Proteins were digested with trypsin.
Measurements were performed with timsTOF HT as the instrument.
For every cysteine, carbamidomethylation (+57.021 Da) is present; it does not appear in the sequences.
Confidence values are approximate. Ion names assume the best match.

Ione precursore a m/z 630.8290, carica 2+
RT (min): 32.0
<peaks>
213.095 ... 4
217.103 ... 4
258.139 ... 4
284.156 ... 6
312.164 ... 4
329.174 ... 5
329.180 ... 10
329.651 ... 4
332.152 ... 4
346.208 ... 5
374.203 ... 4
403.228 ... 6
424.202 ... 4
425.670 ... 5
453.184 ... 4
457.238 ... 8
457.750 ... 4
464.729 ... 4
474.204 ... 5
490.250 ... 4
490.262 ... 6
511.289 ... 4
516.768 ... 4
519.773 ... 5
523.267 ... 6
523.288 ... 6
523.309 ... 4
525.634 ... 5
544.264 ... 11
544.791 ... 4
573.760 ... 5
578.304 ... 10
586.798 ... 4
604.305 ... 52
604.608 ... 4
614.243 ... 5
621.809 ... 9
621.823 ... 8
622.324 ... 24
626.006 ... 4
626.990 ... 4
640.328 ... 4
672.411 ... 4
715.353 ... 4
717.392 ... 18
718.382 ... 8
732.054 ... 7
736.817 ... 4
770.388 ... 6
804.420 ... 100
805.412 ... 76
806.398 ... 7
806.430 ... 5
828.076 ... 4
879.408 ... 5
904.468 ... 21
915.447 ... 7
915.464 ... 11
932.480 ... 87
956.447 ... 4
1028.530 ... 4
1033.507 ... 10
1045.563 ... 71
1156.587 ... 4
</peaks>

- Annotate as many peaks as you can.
  329.180 (b3), 403.228 (y3), 457.238 (b4), 490.262 (y4), 523.288 (y9^2), 544.264 (b5), 578.304 (y10-18^2), 604.305 (y5), 621.823 (p-18^2), 622.324 (p-17^2), 640.328 (b6-17), 717.392 (y6), 804.420 (y7), 915.447 (y8-17), 932.480 (y8), 956.447 (b9-17), 1028.530 (y9-17), 1045.563 (y9), 1156.587 (y10-17)

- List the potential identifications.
  SQLQSINSDLR
Estimated confidence: 99%

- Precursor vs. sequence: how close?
  The calculated value is m/z 630.8308, and the resulting error is -2.8 ppm.

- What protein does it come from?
  Uncharacterized protein (NEF87_001813, A0ABY6HQB3), residues 110 to 120.